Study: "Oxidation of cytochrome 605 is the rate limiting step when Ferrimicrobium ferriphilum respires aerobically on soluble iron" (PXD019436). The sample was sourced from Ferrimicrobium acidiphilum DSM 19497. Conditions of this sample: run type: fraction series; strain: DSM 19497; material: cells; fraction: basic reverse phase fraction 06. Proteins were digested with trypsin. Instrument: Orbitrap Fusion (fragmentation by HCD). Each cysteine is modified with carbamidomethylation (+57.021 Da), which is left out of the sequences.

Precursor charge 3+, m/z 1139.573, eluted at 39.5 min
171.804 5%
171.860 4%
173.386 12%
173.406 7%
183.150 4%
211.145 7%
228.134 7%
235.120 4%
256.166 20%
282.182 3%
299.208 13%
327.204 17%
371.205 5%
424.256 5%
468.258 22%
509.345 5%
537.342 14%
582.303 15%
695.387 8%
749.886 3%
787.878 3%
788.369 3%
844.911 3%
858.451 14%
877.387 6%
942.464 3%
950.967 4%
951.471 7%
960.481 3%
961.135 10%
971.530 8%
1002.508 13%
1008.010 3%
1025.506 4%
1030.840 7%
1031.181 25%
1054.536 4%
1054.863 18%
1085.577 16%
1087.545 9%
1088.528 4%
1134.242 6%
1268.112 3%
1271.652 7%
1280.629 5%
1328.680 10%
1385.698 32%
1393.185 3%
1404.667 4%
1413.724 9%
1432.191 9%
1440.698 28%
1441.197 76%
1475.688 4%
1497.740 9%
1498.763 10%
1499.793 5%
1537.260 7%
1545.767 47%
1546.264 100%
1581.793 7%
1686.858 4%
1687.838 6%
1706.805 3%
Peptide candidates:
1. VGVAPLPTFSGHSYPGYSTIGGWNLYINPHSK - confident, 99%
PTMs: none | Explained intensity: 74% | Cleavages seen: 18 of 31 | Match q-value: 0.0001 | Observed mass: 3415.697 Da | Residues the ladder does not order: V1-G2, P7-F9, S10-Y14, P15-Y17, S18-I20, H30-K32
What each peak is: y3 371.21, y4 468.26, y5 582.30, y6 695.39, y7 858.45, y8 971.53, y9 1085.58, y10 1271.65, y11 1328.68, y12 1385.70, y15 1686.86, y18(2+) 1002.51, y23(2+) 1268.11, y26(2+) 1440.70, y28(2+) 1545.77, y30(3+) 1087.55, b3 256.17, b4 327.20, b5 424.26, b6 537.34, b14 1413.72, y26-17(2+) 1432.19, y28-17(2+) 1537.26, b19-18(2+) 950.97, a4 299.21, a6 509.35, internal PL-28 183.15, internal PL 211.15, internal NL 228.13, internal PH 235.12, internal APL 282.18, b19-18(2+) iso1 951.47, y26(2+) iso1 1441.20, y28(2+) iso1 1546.26